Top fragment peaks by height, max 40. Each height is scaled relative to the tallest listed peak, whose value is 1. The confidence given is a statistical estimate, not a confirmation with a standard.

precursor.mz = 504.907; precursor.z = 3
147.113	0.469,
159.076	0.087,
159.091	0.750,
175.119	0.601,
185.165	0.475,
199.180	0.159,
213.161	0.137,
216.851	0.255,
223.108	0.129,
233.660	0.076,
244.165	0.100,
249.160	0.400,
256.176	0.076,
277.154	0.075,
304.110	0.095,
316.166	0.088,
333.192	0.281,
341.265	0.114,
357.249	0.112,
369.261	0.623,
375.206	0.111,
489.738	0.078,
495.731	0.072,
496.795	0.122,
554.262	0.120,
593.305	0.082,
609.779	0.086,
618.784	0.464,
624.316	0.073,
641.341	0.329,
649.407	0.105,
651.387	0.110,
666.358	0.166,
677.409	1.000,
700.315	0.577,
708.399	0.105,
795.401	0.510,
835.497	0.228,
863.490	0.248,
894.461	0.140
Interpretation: IYEENDRGVFDR
Chance of being right: 99%
Alternatives: none found
Modified residues: none; Share of listed intensity explained: 26%; Bonds covered: 7 of 11; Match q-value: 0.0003; From protein: Secretogranin-3 (SCG3, A6QLI2); Protein's organism: Bos taurus
Peaks accounted for:
175.119  y1
593.305  y5
375.206  y6 2+
489.738  y8 2+
554.262  y9 2+
618.784  y10 2+
700.315  y11 2+
277.154  b2
609.779  y10-H2O 2+
249.160  a2
Probably co-isolated: RVLPPNWK (2+), giving y1 147.113, b2 256.176, y2 333.192, b3 369.261, y5 641.341, b6 677.409, b7 863.490

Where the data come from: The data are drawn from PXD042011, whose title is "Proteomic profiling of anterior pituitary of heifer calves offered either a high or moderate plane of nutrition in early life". This sample is of Bos taurus origin. The sample: material: anterior pituitary; treatment: high plane of nutrition; time: 21 weeks of age. Cleaved with trypsin. MS instrument: Q Exactive HF | fragmentation: HCD.